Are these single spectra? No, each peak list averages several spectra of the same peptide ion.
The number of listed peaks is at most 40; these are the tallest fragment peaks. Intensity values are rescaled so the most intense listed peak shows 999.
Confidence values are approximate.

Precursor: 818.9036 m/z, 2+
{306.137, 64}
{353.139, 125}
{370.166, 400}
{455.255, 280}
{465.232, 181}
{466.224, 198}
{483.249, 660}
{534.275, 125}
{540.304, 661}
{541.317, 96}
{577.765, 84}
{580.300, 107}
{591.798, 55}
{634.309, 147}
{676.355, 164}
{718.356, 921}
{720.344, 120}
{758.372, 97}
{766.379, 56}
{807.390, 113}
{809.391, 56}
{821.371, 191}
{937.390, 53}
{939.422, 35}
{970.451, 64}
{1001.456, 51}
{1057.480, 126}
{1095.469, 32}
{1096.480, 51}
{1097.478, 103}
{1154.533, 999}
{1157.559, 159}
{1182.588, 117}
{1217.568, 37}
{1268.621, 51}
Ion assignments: b4-NH3 = 353.139, b4 = 370.166, a5 = 455.255, b5-NH3 = 466.224, b5 = 483.249, y5 = 534.275, y11 2+ = 577.765, b6 = 580.300, y12 2+ = 634.309, y7 = 676.355, y14 2+ = 718.356, y8 = 807.390, y9 = 970.451, y10 = 1057.480, y11 = 1154.533
Interpretation: NSPALPSYMAATQSAK
Certainty: secure, 99%
Modifications: none | Molecular formula: C70H113N19O24S | Monoisotopic mass: 1635.7927 Da | Matched intensity: 67% | Bond coverage: 8 of 15 | Residues the ladder does not order: N1-S2, P3-A4, T12-K16

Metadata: This one is from Zea mays. Fragmentation used: CID.